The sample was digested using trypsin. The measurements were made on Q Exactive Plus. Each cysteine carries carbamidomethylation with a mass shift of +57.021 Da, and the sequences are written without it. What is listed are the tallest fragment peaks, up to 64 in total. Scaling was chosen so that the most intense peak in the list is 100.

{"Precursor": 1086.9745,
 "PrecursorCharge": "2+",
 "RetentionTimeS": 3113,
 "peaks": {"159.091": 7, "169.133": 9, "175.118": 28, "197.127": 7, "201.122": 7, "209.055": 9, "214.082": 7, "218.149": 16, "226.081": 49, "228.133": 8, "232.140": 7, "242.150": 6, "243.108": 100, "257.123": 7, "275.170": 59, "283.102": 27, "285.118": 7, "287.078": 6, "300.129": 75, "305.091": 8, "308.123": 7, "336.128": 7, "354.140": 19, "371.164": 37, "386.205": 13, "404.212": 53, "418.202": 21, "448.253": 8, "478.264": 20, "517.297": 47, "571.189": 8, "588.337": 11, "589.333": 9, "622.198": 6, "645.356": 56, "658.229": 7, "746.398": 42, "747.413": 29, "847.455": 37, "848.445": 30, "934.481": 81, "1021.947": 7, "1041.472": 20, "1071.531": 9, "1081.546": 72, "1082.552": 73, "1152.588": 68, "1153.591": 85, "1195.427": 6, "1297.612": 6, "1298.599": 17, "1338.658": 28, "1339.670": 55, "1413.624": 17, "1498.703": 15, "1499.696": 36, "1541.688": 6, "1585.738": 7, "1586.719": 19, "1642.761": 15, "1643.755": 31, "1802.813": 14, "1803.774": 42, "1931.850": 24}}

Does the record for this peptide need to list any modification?
None to report.

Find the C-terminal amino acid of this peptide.
Lysine (K)

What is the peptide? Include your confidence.
NQGACGSCWAFSTTGALEGAK (confidence 99%)

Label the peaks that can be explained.
Imm-W at 159.091, y2-17 at 201.122, y2 at 218.149, b2-17 at 226.081, int. GAL at 242.150, b2 at 243.108, int. QGA at 257.123, y3 at 275.170, b3-17 at 283.102, int. CGS-18 at 287.078, b3 at 300.129, int. CGS at 305.091, b4-17 at 354.140, b4 at 371.164, y4-18 at 386.205, y4 at 404.212, y5 at 517.297, b6-17 at 571.189, y6 at 588.337, y7 at 645.356, b7-17 at 658.229, y8 at 746.398, y9 at 847.455, y10 at 934.481, y11 at 1081.546, y11 isotope at 1082.552, y12 at 1152.588, y12 isotope at 1153.591, y13 at 1338.658, y14 at 1498.703, y15 at 1585.738, y16 at 1642.761

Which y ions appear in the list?
y2, y3, y4, y5, y6, y7, y8, y9, y10, y11, y12, y13, y14, y15 and y16.